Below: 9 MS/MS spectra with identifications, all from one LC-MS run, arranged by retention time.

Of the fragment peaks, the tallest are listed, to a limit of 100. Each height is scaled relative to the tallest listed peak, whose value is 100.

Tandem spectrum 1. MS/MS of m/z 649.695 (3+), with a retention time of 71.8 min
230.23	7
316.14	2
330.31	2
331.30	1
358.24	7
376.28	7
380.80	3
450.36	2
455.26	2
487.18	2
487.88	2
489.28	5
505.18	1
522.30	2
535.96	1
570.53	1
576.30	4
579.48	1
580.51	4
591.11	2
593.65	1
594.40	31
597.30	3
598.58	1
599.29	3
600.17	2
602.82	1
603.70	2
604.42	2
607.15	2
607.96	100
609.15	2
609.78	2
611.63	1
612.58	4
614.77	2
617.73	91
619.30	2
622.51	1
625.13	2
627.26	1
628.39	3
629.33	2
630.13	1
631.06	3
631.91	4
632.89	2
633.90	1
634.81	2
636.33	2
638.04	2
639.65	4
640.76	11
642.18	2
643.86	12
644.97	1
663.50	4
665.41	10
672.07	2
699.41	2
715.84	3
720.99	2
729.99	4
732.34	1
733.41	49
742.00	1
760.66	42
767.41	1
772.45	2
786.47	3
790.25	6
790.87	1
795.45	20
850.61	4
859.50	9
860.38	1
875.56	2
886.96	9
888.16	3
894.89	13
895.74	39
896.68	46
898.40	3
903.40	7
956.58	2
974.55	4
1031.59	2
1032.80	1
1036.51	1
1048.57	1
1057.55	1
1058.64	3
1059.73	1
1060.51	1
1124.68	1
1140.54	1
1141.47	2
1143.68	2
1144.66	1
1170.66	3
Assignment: [+229.1629]-QMEDGLAGRPSSLK[+229.1629], 99%
Fragment annotation: 330.31 a1+, 376.28 y1+, 576.30 y3+, 594.40 b9++, 607.96 y10++, 643.86 precursor-H2O+++, 663.50 y4+, 665.41 y11++, 733.41 b4+, 760.66 y5+, 790.25 b5+, 795.45 y13++, 903.40 b6+, 974.55 b7+, 1031.59 b8+

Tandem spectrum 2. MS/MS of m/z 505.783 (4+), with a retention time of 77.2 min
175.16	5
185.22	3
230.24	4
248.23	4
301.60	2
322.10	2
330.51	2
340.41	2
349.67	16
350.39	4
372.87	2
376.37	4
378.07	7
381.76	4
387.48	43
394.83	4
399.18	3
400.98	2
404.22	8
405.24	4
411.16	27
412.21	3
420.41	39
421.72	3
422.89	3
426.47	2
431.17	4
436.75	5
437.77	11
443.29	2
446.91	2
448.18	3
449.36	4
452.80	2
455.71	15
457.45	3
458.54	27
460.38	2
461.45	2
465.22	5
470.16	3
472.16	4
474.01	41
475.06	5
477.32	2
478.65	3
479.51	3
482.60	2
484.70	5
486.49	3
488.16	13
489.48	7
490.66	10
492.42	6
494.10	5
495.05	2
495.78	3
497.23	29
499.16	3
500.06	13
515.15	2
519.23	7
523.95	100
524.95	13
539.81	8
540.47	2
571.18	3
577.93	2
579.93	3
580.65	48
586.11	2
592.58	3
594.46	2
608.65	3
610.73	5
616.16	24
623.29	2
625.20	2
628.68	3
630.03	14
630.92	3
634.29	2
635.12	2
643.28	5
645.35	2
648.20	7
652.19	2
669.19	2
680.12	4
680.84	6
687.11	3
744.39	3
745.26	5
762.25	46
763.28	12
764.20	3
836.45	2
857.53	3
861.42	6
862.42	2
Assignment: [+229.1629]-IRPTVLHLVNEDNDR, 99%
Fragment annotation: 175.16 y1+, 349.67 b7+++ or b4++, 387.48 b8+++, 404.22 y3+, 420.41 b9+++, 455.71 b6++, 458.54 b10+++, 488.16 y8++, 519.23 y4+, 523.95 b7++, 539.81 b12+++, 580.65 b8++, 616.16 b14+++, 630.03 b9++, 648.20 y5+, 762.25 y6+, 763.28 y6+ isotope, 861.42 y7+, 862.42 y7+ isotope

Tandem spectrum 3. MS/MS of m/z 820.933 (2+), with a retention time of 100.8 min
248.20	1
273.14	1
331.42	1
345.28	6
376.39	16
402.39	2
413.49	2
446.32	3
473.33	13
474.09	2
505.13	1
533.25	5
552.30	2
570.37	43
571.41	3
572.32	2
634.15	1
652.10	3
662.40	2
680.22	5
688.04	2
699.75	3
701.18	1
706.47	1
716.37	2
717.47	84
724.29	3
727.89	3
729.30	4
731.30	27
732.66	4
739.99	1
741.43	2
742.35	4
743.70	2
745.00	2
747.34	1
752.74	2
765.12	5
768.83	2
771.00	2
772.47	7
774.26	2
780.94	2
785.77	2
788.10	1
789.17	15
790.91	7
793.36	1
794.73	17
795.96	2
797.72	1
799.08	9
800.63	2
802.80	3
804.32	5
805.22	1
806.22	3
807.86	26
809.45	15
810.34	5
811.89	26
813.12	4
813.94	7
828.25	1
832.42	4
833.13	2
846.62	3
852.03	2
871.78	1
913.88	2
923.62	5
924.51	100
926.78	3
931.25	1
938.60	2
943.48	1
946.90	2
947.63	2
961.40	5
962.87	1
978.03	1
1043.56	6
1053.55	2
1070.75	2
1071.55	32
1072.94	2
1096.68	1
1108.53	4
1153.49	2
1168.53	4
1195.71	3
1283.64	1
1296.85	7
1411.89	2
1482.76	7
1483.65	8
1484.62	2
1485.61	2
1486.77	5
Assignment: [+229.1629]-DTSFEDFPPK[+229.1629], 99%
Fragment annotation: 345.28 b1+, 376.39 y1+, 446.32 b2+, 473.33 y2+, 533.25 b3+, 570.37 y3+, 571.41 y3+ isotope, 717.47 y4+, 809.45 b5+, 810.34 b5+ isotope, 811.89 precursor-H2O++, 832.42 y5+, 924.51 b6+, 1043.56 a7+, 1071.55 b7+, 1108.53 y7+, 1168.53 b8+, 1195.71 y8+, 1296.85 y9+

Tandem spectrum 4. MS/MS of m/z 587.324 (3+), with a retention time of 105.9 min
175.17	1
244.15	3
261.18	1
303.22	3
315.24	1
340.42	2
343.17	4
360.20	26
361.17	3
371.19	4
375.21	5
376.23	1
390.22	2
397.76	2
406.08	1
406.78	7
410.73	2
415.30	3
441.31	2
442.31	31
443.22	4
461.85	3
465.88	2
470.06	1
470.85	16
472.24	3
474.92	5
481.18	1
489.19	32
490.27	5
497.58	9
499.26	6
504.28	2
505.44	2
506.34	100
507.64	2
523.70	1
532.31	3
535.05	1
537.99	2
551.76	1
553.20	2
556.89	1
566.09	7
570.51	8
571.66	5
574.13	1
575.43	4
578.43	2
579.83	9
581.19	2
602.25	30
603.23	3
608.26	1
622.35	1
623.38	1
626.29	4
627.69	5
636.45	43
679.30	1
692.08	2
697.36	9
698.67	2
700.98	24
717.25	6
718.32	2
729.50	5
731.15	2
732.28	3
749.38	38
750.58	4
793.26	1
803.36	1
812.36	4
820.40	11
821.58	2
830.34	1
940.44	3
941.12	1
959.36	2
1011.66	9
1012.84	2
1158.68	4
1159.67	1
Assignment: [+229.1629]-LVPSADQAFIEGQR, 99%
Fragment annotation: 303.22 y2+, 360.20 y3+, 361.17 y3+ isotope, 375.21 y6++, 410.73 y7++, 442.31 b2+, 443.22 b2+ isotope, 461.85 b7-H2O++, 470.85 b7++, 472.24 y4-NH3+, 474.92 y8++, 489.19 y4+, 490.27 y4+ isotope, 497.58 b8-H2O++, 506.34 b8++, 532.31 y9++, 579.83 b9++, 602.25 y5+, 603.23 y5+ isotope, 626.29 b4+, 636.45 b10++, 697.36 b5+, 700.98 b11++, 729.50 b12++, 749.38 y6+, 812.36 b6+, 820.40 y7+, 821.58 y7+ isotope, 940.44 b7+, 1011.66 b8+, 1012.84 b8+ isotope, 1158.68 b9+, 1159.67 b9+ isotope

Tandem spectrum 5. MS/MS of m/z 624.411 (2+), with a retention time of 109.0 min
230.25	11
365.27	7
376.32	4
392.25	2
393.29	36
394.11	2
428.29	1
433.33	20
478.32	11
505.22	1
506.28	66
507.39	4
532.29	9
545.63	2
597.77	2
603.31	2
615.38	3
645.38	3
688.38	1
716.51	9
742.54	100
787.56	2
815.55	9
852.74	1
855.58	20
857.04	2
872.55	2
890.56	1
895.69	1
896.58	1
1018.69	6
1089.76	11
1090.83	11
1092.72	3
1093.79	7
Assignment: [+229.1629]-YLPLVGK[+229.1629], 99%
Fragment annotation: 365.27 a1+, 376.32 y1+, 393.29 b1+, 394.11 b1+ isotope, 433.33 y2+, 478.32 a2+, 506.28 b2+, 507.39 b2+ isotope, 532.29 y3+, 615.38 precursor-H2O++, 645.38 y4+, 716.51 b4+, 742.54 y5+, 815.55 b5+, 855.58 y6+, 872.55 b6+

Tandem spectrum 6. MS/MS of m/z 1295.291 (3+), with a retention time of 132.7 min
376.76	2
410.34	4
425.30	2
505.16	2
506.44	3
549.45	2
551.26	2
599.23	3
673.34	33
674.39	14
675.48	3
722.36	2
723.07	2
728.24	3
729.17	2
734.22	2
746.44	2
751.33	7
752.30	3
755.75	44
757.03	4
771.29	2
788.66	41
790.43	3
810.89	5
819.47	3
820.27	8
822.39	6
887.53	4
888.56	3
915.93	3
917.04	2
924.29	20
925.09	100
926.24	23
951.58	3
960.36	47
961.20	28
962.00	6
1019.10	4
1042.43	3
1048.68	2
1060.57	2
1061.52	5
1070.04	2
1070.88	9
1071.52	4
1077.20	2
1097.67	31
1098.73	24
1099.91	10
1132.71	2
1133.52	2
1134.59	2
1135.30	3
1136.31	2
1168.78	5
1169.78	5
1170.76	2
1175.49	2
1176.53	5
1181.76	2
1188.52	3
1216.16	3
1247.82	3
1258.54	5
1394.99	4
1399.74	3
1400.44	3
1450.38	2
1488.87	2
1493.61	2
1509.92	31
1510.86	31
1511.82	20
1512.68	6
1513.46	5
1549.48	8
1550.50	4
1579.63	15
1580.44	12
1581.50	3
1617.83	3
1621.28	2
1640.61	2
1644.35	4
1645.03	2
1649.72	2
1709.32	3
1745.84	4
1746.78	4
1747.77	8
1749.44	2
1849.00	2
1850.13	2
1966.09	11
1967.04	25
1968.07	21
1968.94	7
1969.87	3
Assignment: [+42.0106]-AEVQEEPYVDREEEGYAPLQPDEAPLVDPAEK[+229.1629], 90%
Fragment annotation: 549.45 y8++, 599.23 b5+, 673.34 y4+, 674.39 y4+ isotope, 755.75 y12++, 788.66 y5+, 887.53 y6+, 960.36 y16++, 1019.10 b17++, 1097.67 y8+, 1098.73 y8+ isotope, 1168.78 y9+, 1509.92 y12+, 1510.86 y12+ isotope, 1745.84 b14+, 1746.78 b14+ isotope, 1966.09 b16+

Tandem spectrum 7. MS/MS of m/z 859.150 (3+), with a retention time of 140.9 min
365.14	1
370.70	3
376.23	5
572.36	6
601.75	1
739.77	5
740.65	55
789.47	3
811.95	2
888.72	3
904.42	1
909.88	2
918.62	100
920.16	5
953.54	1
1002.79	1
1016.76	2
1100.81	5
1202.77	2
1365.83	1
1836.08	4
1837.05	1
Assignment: [+229.1629]-YSPLVVQWYQENVPAPVK[+229.1629], 99%
Fragment annotation: 370.70 y5++, 376.23 y1+, 572.36 y3+, 740.65 y5+, 789.47 b5+, 811.95 b11++, 888.72 b6+, 918.62 b13++, 1016.76 b7+, 1100.81 b17++, 1202.77 b8+, 1365.83 b9+, 1836.08 b13+, 1837.05 b13+ isotope

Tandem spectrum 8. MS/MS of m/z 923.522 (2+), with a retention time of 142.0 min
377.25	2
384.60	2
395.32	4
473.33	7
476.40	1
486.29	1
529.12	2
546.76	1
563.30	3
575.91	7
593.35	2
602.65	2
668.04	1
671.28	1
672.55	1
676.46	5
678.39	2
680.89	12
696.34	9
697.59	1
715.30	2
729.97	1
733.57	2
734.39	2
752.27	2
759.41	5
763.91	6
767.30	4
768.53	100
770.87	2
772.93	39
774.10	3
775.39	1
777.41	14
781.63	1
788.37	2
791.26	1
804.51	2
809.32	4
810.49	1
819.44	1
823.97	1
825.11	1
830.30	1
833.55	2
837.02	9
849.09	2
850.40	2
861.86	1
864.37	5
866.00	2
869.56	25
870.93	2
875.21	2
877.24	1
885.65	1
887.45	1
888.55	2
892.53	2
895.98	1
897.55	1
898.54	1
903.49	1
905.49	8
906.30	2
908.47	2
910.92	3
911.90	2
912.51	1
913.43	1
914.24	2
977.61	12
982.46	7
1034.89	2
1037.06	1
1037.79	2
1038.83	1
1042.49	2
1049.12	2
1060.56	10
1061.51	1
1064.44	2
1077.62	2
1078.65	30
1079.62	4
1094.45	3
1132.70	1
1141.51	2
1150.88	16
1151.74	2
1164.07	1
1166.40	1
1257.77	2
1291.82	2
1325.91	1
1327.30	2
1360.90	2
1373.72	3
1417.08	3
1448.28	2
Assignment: [+42.0106]-MQPSPLPALTPPTPK[+229.1629], 99%
Fragment annotation: 473.33 y2+, 575.91 y9++, 678.39 b6-H2O+, 680.89 y11++, 696.34 b6+, 768.53 y5+, 772.93 y13++, 837.02 y14++, 864.37 b8+, 869.56 y6+, 977.61 b9+, 1060.56 b10-H2O+, 1078.65 b10+, 1079.62 b10+ isotope, 1150.88 y9+, 1151.74 y9+ isotope, 1360.90 y11+, 1373.72 b13+

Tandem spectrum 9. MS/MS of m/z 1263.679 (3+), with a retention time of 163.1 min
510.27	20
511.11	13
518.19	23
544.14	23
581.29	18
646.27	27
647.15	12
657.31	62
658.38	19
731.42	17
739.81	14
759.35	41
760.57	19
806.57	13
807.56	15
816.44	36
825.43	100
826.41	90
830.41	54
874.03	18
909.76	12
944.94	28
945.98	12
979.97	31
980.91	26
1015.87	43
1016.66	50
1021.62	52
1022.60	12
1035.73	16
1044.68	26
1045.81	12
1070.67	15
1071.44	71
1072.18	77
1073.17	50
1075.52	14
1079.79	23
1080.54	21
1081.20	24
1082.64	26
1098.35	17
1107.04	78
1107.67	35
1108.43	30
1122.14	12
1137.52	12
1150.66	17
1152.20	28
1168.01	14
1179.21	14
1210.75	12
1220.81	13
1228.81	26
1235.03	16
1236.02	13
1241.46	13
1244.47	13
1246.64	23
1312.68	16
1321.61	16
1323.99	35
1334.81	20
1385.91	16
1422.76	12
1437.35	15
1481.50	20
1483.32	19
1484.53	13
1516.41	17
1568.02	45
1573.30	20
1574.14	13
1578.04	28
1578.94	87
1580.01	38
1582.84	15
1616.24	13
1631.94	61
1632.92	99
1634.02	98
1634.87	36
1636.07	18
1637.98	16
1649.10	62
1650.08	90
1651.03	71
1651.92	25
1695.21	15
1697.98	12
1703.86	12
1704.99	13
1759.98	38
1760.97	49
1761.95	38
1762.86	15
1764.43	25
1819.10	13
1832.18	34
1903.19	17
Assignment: [+229.1629]-WQLPAPVQQGSGVAPAAAAGAPVLSYELALQDEVR, 90%
Fragment annotation: 518.19 y4+, 544.14 b2+, 646.27 y5+, 647.15 y5+ isotope, 657.31 b3+, 658.38 b3+ isotope, 759.35 y6+, 816.44 y14++, 825.43 b5+, 830.41 y7+, 944.94 b17++, 979.97 b18++, 1015.87 b19++, 1021.62 b7+, 1071.44 y21++, 1079.79 b21++, 1107.04 y22++, 1334.81 b10+, 1578.04 b13+, 1631.94 y14+, 1649.10 b14+, 1759.98 y16+, 1760.97 y16+ isotope

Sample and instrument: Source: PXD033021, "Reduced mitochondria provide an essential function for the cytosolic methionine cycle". The biological material was derived from Paratrimastix pyriformis. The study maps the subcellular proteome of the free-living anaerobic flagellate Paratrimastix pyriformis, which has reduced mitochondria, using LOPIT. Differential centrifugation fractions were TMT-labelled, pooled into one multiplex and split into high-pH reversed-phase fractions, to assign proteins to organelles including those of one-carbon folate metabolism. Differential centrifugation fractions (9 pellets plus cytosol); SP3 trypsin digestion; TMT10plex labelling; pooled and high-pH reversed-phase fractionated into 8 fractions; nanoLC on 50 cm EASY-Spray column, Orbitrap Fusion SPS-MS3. The sample: material: cells; tmt channels: differential centrifugation subcellular fractions (LOPIT). The sample was digested using trypsin. The instrument was Orbitrap Fusion, and the fragmentation method was CID. The fragment scans are low resolution (about ±0.5 m/z).